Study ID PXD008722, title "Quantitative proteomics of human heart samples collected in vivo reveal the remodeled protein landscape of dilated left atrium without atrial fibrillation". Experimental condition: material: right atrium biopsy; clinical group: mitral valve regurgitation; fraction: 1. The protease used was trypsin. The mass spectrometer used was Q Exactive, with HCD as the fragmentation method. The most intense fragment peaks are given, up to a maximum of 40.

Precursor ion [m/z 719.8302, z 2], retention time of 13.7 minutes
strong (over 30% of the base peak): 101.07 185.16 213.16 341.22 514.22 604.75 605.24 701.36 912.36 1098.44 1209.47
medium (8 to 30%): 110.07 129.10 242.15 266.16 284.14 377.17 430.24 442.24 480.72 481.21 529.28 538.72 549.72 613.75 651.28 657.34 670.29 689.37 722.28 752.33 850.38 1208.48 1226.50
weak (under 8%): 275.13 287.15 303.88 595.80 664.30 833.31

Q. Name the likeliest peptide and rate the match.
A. VIQWC[Carbamidomethyl]THHKDD
Confidence: 0.99

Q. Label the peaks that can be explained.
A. imm Q 101.07, imm H 110.07, a2+ 185.16, b2+ 213.16, int(IQ) 242.15, int(HK) 266.16, int(HH) 275.13, b3+ 341.22, y3+ 377.17, y4+ 514.22, y8++ 549.72, b9++ 595.80, y9-H2O++ 604.75, y9-NH3++ 605.24, y9++ 613.75, y5+ 651.28, y10++ 670.29, y6+ 752.33, y7+ 912.36, y8+ 1098.44, y9-H2O+ 1208.48, y9-NH3+ 1209.47, y9+ 1226.50

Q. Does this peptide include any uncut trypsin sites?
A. Number missed: 1, directly after K9.

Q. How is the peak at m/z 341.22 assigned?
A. m/z 341.22 is b3+: the first 3 residues (VIQ), charge 1+.

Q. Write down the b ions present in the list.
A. b2, b3 and b9.